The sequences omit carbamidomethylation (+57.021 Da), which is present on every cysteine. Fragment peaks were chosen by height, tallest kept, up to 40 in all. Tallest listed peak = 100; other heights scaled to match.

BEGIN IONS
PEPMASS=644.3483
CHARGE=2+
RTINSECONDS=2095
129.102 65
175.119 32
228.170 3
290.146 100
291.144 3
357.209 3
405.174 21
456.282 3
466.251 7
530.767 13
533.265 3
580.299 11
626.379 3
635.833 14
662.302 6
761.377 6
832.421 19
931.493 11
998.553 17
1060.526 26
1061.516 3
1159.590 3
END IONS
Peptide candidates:
#1 KVEVAVEKN(deam)DR	0.99
Calculated monoisotopic mass: 1286.6830 Da; Intensity explained: 81%; Bond coverage: 10 of 10; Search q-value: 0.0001; Source protein: Small ribosomal subunit protein uS19 (rpsS, Q88QN1); Protein positions: 18-28; Protein's organism: Pseudomonas putida; Observed mass: 1286.682 Da
Peaks accounted for:
ion	m/z
y1 +R	175.119
y2 +D	290.146
y3 +N(deam)	405.174
y4 +K	533.265
y5 +E	662.302
y6 +V	761.377
y7 +A	832.421
y8 +V	931.493
y8++	466.251
y9 +E	1060.526
y9++	530.767
y10 +V	1159.590
y10++	580.299
b2 +KV	228.170
b3 +E	357.209
b4 +V	456.282
b6 +AV	626.379
b9 +EKN(deam)	998.553
parent-NH3++	635.833

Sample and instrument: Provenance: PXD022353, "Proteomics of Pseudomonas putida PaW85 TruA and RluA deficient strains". The origin of the sample is Pseudomonas putida KT2440. Recorded for this sample: strain: PaW85 (KT2440 isogenic); material: whole cells; genotype: wild type; medium: M9 glucose + casamino acids; time: mid-log phase. Proteins were cut into peptides with trypsin. The measurements were made on LTQ Orbitrap XL.